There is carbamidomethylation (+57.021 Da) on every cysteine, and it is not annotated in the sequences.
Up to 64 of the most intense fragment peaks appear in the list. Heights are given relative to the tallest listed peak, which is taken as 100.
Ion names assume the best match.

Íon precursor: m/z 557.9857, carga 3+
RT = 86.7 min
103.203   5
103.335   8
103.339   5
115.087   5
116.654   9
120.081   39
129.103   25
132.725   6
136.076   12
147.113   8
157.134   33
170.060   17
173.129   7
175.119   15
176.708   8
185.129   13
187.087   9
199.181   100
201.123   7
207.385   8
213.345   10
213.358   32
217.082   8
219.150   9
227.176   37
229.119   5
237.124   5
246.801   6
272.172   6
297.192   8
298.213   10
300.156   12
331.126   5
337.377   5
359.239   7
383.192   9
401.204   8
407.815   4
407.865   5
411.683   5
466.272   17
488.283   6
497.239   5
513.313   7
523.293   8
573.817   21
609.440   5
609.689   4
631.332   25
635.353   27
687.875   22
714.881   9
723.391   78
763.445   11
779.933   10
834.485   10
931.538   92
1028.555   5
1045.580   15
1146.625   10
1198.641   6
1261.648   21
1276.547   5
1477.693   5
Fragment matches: 175.119 -> y1 +R | 359.239 -> y3 +LA | 488.283 -> y4 +E | 635.353 -> y5 +F | 763.445 -> y6 +K | 834.485 -> y7 +A | 931.538 -> y8 +P | 466.272 -> y8²⁺ | 1045.580 -> y9 +N | 523.293 -> y9²⁺ | 1146.625 -> y10 +T | 573.817 -> y10²⁺ | 1261.648 -> y11 +D | 631.332 -> y11²⁺ | 687.875 -> y12²⁺ +I | 723.391 -> y13²⁺ +A | 779.933 -> y14²⁺ +I | 227.176 -> b2 +II | 298.213 -> b3 +A | 1028.555 -> y9-NH3 | 714.881 -> y13-NH3²⁺ | 199.181 -> a2 | 157.134 -> IA-CO internal | 185.129 -> IA internal | 201.123 -> ID-CO internal | 217.082 -> DT internal | 229.119 -> ID internal | 297.192 -> PAK internal | 300.156 -> AID internal | 331.126 -> DTN internal | 401.204 -> AIDT internal | 120.081 -> imm(F)
Sequences that fit:
#1 IIAIDTNPAKFELAR | near certain
PTMs: none | Formula: C76H126N20O22 | Mass error: -0.2 ppm | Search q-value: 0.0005 | Order taken from the database: L13-A14

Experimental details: The peptides come from proteins digested with trypsin. The mass spectrometer used for acquisition was Q Exactive HF.